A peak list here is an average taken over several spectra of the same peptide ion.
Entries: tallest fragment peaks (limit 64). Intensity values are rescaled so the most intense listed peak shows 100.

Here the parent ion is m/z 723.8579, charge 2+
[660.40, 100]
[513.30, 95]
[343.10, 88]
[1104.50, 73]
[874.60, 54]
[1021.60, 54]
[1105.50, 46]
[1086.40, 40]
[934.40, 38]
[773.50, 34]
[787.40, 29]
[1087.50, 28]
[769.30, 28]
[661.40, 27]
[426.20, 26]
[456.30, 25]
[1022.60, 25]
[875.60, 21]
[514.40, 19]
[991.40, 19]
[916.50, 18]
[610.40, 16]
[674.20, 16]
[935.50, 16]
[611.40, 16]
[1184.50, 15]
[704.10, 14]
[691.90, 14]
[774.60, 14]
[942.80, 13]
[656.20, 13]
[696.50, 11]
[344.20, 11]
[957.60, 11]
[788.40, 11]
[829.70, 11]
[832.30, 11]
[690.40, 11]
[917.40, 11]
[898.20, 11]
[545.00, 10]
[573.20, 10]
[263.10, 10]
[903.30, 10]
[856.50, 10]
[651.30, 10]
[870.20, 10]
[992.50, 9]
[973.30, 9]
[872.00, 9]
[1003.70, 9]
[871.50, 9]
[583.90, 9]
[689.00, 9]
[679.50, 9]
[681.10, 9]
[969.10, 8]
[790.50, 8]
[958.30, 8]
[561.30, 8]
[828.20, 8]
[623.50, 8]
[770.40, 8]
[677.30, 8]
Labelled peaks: y3 343.10; y4 456.30; y5 513.30; y6 660.40; y7 773.50; y8 874.60; y9 1021.60; b2 263.10; b3 426.20; b4 573.20; b5 674.20; b6 787.40; b7 934.40; b8 991.40; b9 1104.50; y8-H2O 856.50; b5-H2O 656.20; b6-H2O 769.30; y5 iso1 514.40; y6 iso1 661.40; b6-H2O iso1 770.40; y7 iso1 774.60; b6 iso1 788.40; y8 iso1 875.60; b7 iso1 935.50; b8 iso1 992.50; y9 iso1 1022.60; b9 iso1 1105.50
Suggested sequence: M[+15.9949]DYFTLFGLPAR (prob. 99%)
Modified residues: oxidation on M1
Share of listed intensity explained: 68%
Backbone bonds with an ion: 8 of 11
Source protein: Co-chaperone protein HscB (hscB, P0A6L9)
Protein positions: 1-12
Protein's organism: Escherichia coli
Order not fixed by the main ion series: M1-D2, P10-R12

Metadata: This one is from Escherichia coli. Fragmented by CID. The fragment scans are low resolution (about ±0.5 m/z).